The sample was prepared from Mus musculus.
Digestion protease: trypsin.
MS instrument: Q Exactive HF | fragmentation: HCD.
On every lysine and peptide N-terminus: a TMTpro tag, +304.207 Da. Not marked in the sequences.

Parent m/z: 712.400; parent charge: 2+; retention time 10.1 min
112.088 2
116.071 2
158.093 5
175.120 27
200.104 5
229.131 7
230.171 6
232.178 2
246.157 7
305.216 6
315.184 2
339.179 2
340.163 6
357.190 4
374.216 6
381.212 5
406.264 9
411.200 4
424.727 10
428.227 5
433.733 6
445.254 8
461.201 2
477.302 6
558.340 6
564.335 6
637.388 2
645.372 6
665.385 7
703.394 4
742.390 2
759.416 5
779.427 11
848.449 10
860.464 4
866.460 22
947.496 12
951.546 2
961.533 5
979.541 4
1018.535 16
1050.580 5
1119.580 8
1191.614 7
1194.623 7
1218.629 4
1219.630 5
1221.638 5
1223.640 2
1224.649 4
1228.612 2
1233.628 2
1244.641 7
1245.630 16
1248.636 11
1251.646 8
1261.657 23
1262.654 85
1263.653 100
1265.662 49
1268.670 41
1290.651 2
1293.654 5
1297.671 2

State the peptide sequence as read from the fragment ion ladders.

From precursor m/z 712.400 and charge 2+, the neutral mass comes to 1422.785 Da.

y series from the C-terminal end, starting value H2O + H+ (19.018):
y1 175.120: +156.102 = R
y2 246.157: +71.037 = A
y3 374.216: +128.059 = Q
y4 445.254: +71.038 = A
y5 558.340: +113.086 = L/I
y6 645.372: +87.032 = S
y7 759.416: +114.044 = N
y8 860.464: +101.048 = T
y9 947.496: +87.032 = S
y10 1018.535: +71.039 = A
Interval from the last y ion to the full peptide (MH+): 405.26 = T with the terminal +304.21

In the b series, reading runs from the N-terminus and begins at a proton (1.007):
b1 406.264: +405.257 = T with the terminal +304.21
b2 477.302: +71.038 = A
b3 564.335: +87.033 = S
b4 665.385: +101.050 = T
b5 779.427: +114.042 = N
b6 866.460: +87.033 = S
b7 979.541: +113.081 = L/I
b8 1050.580: +71.039 = A
Last b ion to whole peptide (MH+, less water): 355.20 = a gap, not read here

Matched peptide: TASTNSIAQAR. Calculated mass: 1422.775 Da. The ladders do not distinguish L from I.

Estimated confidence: firm, 99%
Fragment assignments: Imm-R-NH3 (112.088); y_1-NH3 (158.093); y_1 (175.120); y_2-NH3 (229.131); y_2 (246.157); whole tag (305.216); y_3-NH3 (357.190); y_3 (374.216); b_1 (406.264); y_4-NH3 (428.227); y_4 (445.254); b_2 (477.302); y_5 (558.340); b_3 (564.335); a_4 (637.388); y_6 (645.372); b_4 (665.385); precursor-H2O++ (703.394); y_7-NH3 (742.390); y_7 (759.416); b_5 (779.427); b_6-H2O (848.449); y_8 (860.464); b_6 (866.460); y_9 (947.496); a_7 (951.546); b_7-H2O (961.533); b_7 (979.541); y_10 (1018.535); b_8 (1050.580)